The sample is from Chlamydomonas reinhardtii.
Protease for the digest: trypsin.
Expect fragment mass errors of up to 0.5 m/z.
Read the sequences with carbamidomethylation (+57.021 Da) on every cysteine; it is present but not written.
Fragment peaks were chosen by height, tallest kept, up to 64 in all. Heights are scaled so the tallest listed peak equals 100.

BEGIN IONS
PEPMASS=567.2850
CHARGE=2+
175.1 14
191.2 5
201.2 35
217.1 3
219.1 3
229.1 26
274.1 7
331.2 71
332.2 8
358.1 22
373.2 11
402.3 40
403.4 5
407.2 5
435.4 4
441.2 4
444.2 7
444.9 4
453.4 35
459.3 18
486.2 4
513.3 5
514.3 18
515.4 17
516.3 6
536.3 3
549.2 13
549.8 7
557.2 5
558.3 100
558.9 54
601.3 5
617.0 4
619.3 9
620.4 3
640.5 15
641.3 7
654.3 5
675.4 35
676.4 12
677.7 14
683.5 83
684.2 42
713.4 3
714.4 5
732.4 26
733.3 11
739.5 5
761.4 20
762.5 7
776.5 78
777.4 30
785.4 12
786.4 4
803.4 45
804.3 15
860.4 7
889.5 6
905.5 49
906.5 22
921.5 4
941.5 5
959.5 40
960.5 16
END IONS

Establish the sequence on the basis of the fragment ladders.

The precursor at m/z 567.2850, charge 2+, has a neutral mass of 1132.555 Da.

The y ladder begins at 19.018 (water plus a proton) and is read from the C-terminus:
y1 175.1: +156.1 = R
y2 274.1: +99.0 = V
y3 331.2: +57.1 = G
y4 402.3: +71.1 = A
y5 515.4: +113.1 = L/I
y6 675.4: +160.0 = C(+57.02)
y7 776.5: +101.1 = T
y8 905.5: +129.0 = E
From the last y ion to the whole peptide (MH+): 228.1 = possibly D + L/I, or E + V, or M + P, or N + N

Reading the b ions from the N-terminus, with a proton (1.007) as the start:
b2 229.1: +228.1 = possibly D + L/I, or E + V, or M + P, or N + N
b3 358.1: +129.0 = E
b4 459.3: +101.2 = T
b5 619.3: +160.0 = C(+57.02)
b6 732.4: +113.1 = L/I
b7 803.4: +71.0 = A
b8 860.4: +57.0 = G
b9 959.5: +99.1 = V
Mass difference, last b ion to MH+ minus H2O: 156.1 = R

From these steps alone: (228.1 Da)ETCLAGVR. L stands for leucine or isoleucine, which have the same mass.

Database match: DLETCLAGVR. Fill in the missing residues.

228.1 = DL (calculated 228.111)
The whole peptide comes to 1132.555 Da, against 1132.555 measured.

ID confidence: very high, 99%
Annotated peaks: y1+ at 175.1, a2+ at 201.2, b2+ at 229.1, y2+ at 274.1, y3+ at 331.2, b3+ at 358.1, y4+ at 402.3, y4+ isotope at 403.4, b4-H2O+ at 441.2, y8++ at 453.4, b4+ at 459.3, y5+ at 515.4, y5+ isotope at 516.3, p-H2O++ at 558.3, b5-H2O+ at 601.3, b5+ at 619.3, b5+ isotope at 620.4, y6+ at 675.4, y6+ isotope at 676.4, b6-H2O+ at 714.4, b6+ at 732.4, b6+ isotope at 733.3, y7+ at 776.5, y7+ isotope at 777.4, b7-H2O+ at 785.4, b7-H2O+ isotope at 786.4, b7+ at 803.4, b7+ isotope at 804.3, b8+ at 860.4, y8+ at 905.5, y8+ isotope at 906.5, b9-H2O+ at 941.5, b9+ at 959.5, b9+ isotope at 960.5